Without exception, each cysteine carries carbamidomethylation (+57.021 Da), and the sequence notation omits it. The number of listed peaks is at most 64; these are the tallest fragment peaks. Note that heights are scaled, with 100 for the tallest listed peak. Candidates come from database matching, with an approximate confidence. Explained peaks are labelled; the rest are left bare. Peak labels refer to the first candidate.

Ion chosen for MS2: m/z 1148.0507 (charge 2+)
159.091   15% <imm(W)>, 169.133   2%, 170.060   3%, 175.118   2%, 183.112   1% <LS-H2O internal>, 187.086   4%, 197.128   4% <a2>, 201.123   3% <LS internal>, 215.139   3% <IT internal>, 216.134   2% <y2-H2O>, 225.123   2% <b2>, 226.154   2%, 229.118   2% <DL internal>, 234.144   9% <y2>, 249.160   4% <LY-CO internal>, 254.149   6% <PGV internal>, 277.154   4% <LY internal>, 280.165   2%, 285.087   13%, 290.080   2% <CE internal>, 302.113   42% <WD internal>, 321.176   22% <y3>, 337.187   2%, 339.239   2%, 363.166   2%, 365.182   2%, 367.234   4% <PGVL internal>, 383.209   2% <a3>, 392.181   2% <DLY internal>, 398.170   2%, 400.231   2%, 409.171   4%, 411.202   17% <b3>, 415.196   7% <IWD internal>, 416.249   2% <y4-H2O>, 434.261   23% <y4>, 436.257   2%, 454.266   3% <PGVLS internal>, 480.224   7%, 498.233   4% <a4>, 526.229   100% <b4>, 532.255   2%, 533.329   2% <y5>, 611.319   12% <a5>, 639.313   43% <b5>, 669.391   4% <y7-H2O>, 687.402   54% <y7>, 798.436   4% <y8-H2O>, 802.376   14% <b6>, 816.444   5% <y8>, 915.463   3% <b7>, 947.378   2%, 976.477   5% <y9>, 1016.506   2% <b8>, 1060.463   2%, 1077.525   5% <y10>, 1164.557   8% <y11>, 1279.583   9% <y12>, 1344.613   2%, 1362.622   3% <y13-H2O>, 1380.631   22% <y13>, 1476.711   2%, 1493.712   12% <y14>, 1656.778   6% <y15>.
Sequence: (pyro)-QIWDLYITDSTCEPGVLSSK
Confidence in the match: 0.99
PTMs: cyclisation to pyroglutamate on the N-terminus; Chemical formula: C102H155N23O35S; Calculated mass: 2294.0777 Da; Matched intensity: 89%; Bonds covered: 16 of 19; Measured neutral mass: 2294.087 Da; Order taken from the database: Q1-I2, P14-G15, S19-K20

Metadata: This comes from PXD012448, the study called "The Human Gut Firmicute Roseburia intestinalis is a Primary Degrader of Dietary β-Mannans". The specimen is from Roseburia intestinalis L1-82. Experimental condition: strain: L1-82; genome: PRJNA30005; medium: YCFA with 0.5% glucose; time: mid-exponential phase. Enzyme used for proteolysis: trypsin. The spectra come from Q Exactive, and fragmentation was by HCD.